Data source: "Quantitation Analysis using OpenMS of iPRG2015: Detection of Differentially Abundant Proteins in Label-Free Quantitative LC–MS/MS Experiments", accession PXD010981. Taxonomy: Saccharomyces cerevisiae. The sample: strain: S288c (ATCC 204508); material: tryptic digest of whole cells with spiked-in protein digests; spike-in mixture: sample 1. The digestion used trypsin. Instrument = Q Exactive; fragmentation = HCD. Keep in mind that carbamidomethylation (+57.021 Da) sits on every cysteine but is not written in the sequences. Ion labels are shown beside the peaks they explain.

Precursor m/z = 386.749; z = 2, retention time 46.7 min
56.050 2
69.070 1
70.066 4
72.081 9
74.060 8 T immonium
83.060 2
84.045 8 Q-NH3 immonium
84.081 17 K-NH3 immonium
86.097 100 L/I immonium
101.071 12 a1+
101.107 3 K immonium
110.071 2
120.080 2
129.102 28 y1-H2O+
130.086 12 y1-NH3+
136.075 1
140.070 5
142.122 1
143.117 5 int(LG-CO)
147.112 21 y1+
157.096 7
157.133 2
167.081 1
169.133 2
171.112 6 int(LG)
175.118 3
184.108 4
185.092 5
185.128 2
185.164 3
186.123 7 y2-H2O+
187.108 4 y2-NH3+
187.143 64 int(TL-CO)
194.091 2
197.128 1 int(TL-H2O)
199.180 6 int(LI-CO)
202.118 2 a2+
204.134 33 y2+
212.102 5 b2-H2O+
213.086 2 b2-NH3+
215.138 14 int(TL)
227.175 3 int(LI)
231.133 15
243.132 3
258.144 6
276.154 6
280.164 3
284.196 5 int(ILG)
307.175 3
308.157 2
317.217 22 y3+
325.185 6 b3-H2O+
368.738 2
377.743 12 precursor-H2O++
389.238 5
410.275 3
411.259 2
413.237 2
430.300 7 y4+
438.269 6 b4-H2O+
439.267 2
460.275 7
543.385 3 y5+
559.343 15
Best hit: QTLILGK
Confidence: very strong
Close rivals: none close
Modifications: none
Elemental formula: C35H65N9O10
Monoisotopic mass: 771.4854 Da
Explained intensity: 76%
Cleavages seen: 5 of 6
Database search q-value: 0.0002
Source protein: Eukaryotic translation initiation factor 5B (FUN12, P39730)
Taxon: Saccharomyces cerevisiae